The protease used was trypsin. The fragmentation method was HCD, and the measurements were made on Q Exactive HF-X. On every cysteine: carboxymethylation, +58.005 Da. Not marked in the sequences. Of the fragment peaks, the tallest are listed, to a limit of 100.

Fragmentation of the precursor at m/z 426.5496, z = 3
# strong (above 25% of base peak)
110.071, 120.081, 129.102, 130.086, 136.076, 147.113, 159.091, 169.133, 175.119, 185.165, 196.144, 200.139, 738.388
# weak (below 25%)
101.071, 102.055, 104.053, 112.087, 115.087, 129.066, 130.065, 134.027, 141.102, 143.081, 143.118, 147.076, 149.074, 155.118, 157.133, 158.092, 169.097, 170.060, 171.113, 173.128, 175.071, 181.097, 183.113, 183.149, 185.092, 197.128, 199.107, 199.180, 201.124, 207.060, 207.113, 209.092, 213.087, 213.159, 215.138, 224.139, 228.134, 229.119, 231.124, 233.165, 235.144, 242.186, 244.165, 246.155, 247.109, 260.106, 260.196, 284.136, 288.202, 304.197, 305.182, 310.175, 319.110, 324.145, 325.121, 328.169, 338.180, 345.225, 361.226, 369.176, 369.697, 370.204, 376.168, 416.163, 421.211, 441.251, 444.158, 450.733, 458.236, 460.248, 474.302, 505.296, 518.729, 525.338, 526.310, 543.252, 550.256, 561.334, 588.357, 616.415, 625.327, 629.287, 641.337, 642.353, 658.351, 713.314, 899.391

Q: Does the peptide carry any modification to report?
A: Modifications to report: none.

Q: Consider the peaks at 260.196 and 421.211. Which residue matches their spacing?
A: Measured gap 161.015 versus residue mass 161.015: a match to cysteine (C) with carboxymethylation.

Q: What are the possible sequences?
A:
1. LKHWYECLK	secure

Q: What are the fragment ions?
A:
- 102.055: imm E
- 110.071: imm H
- 129.102: y1-H2O
- 130.086: y1-NH3
- 136.076: imm Y
- 147.113: y1
- 159.091: imm W
- 242.186: b2
- 260.196: y2
- 421.211: y3
- 518.729: y7^2+
- 550.256: y4
- 713.314: y5
- 899.391: y6

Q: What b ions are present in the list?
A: b2.

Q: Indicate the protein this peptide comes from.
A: Rabphilin-3A (Rph3a, P47708, Mus musculus), residues 652 to 660 (shared; other genes: 1).

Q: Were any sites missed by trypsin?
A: 1, after K2.